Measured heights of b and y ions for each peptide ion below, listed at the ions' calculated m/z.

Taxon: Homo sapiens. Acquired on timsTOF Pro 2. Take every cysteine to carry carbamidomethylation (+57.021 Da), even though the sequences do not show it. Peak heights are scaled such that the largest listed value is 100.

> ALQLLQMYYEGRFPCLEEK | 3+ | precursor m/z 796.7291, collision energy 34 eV
276.155/100.0 "y2"
313.187/40.3 "b3"
426.271/88.0 "b4"
539.355/19.4 "b5"
568.282/14.9 "y9++"
632.803/34.3 "y10++"
714.335/34.3 "y11++"
775.365/31.3 "y6"
795.867/64.2 "y12++"
861.387/17.9 "y13++"
925.416/97.0 "y14++"
981.958/23.9 "y15++"
1038.500/38.8 "y16++"
1102.529/43.3 "y17++"

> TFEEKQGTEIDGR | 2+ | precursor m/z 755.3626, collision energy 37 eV
232.140/23.4 "y2"
249.123/21.6 "b2"
347.167/26.1 "y3"
378.166/100.0 "b3"
460.251/27.9 "y4"
507.209/9.0 "b4"
589.294/29.7 "y5"
635.304/19.8 "b5"
690.342/24.3 "y6"
747.363/71.2 "y7"
763.362/40.6 "b6"
820.384/36.0 "b7"
875.422/40.6 "y8"
1003.517/43.2 "y9"
1050.474/47.8 "b9"
1132.559/50.4 "y10"
1261.602/10.8 "y11"
1278.585/19.8 "b11"

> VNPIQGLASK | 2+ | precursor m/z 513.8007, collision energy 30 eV
214.119/38.6 "b2"
234.145/26.6 "y2"
305.182/34.8 "y3"
311.171/45.6 "b3"
418.266/7.0 "y4"
475.287/100.0 "y5"
603.346/78.5 "y6"
609.336/6.3 "b6"
716.430/49.4 "y7"
813.483/31.6 "y8"
927.526/13.3 "y9"

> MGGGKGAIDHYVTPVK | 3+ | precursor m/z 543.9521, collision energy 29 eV
343.234/32.9 "y3"
394.192/14.3 "b9++"
444.282/51.4 "y4"
462.721/44.3 "b10++"
543.350/65.7 "y5"
644.311/32.9 "b13++"
706.413/14.3 "y6"
742.372/41.4 "b15++"
749.904/100.0 "y15++"
787.377/18.6 "b9"
958.499/34.3 "y8"

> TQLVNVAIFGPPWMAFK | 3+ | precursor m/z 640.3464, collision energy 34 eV
230.114/11.3 "b2"
294.181/58.7 "y2"
343.198/11.3 "b3"
390.199/96.9 "y6++"
438.725/27.8 "y7++"
442.266/10.3 "b4"
467.236/29.9 "y8++"
496.259/61.9 "y4"
556.309/38.1 "b5"
655.377/74.2 "b6"
726.414/100.0 "b7"
779.391/95.9 "y6"
839.499/10.3 "b8"
876.444/26.8 "y7"
933.465/33.0 "y8"
1043.588/45.4 "b10"
1080.534/34.0 "y9"
1193.618/40.2 "y10"

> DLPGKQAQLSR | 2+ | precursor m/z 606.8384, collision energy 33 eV
262.151/39.3 "y2"
375.235/11.2 "y3"
503.294/40.5 "y4"
574.331/100.0 "y5"
639.346/46.1 "b6"
702.389/68.6 "y6"
830.484/28.1 "y7"
838.442/13.5 "b8"
887.506/28.1 "y8"
984.559/62.9 "y9"

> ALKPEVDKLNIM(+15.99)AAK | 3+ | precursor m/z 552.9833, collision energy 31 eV
289.187/39.4 "y3"
510.281/55.8 "y9++"
549.307/54.1 "y5"
554.822/60.6 "b10++"
624.337/18.0 "y11++"
663.349/42.6 "y6"
672.863/86.9 "y12++"
776.433/34.4 "y7"
904.528/19.7 "y8"
1118.624/100.0 "y10"

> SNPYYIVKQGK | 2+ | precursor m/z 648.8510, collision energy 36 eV
299.135/58.0 "b3"
332.193/51.9 "y3"
460.288/48.1 "y4"
462.198/37.0 "b4"
559.356/100.0 "y5"
625.262/60.5 "b5"
672.440/59.3 "y6"
738.346/16.1 "b6"
835.504/69.1 "y7"
998.567/33.3 "y8"
1095.620/55.6 "y9"